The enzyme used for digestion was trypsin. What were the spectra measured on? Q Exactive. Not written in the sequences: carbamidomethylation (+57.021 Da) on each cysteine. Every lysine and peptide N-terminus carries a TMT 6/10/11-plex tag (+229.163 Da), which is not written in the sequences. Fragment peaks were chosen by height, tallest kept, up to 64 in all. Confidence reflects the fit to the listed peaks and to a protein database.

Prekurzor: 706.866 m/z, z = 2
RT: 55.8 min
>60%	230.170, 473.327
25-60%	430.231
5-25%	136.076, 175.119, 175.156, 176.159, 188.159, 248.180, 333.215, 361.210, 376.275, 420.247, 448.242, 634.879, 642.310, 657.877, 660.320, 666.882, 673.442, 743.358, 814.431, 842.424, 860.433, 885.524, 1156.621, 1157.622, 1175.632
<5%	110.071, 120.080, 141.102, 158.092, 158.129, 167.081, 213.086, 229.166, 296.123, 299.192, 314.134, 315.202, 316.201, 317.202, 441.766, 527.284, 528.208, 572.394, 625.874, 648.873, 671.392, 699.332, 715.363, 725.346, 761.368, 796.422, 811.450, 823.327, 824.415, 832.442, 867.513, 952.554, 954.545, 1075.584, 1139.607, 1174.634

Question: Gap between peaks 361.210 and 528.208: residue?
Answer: The separation is 166.998, consistent with serine (S) with phosphorylation at residue mass 166.998.

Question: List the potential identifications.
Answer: MS[Phospho]PDTVPK (confidence 0.99)

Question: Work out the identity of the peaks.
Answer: 213.086 [internal-PD], 230.170 [intact tag], 296.123 [internal-PDT-H2O], 314.134 [internal-PDT], 333.215 [a1+], 361.210 [b1+], 376.275 [y1+], 430.231 [b2-H3PO4+], 473.327 [y2+], 527.284 [b3-H3PO4+], 528.208 [b2+], 572.394 [y3+], 642.310 [b4-H3PO4+], 657.877 [prec-H3PO4++], 673.442 [y4+], 743.358 [b5-H3PO4+], 823.327 [b5-H2O+], 842.424 [b6-H3PO4+], 867.513 [y6-H2O+], 885.524 [y6+], 954.545 [y7-H3PO4+]

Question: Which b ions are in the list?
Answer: b1 and b2.

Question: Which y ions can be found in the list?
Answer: y1, y2, y3, y4 and y6.

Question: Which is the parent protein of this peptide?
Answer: Centrosome-associated protein ALMS1 (ALMS1, Q8TCU4), residues 463 to 470.